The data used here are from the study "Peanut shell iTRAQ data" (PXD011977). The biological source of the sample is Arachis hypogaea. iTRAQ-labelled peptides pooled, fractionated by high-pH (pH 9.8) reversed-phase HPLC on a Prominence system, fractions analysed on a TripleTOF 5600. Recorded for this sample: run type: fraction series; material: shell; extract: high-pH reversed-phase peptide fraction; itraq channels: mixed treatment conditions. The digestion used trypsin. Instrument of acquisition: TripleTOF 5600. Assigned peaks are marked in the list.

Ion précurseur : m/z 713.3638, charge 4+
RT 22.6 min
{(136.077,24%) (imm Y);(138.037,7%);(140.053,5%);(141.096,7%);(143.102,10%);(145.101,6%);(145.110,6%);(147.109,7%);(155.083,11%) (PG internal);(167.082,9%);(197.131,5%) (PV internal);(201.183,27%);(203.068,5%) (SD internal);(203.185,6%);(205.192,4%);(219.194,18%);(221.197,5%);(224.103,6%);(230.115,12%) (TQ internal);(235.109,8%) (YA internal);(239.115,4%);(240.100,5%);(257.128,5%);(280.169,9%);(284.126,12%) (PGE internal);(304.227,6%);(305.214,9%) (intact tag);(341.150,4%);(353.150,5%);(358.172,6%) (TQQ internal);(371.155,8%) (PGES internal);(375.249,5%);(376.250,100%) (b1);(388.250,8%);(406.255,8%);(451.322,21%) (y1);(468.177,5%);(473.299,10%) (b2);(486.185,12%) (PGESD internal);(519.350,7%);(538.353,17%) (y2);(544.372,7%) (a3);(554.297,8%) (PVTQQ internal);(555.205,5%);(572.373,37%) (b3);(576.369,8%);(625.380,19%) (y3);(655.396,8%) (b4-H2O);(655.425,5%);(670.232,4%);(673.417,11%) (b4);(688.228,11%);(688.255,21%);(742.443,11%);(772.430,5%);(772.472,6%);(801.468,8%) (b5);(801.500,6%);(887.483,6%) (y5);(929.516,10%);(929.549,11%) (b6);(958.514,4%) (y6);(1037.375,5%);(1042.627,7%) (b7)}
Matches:
- [iTRAQ8plex]-APVTQQLPGESDSDYADFSSK[iTRAQ8plex] (confidence 0.99)
PTMs: an iTRAQ 8-plex tag on the N-terminus and an iTRAQ 8-plex tag on K21
Calculated mass: 2849.4181 Da
Precursor mass error: +2.8 ppm
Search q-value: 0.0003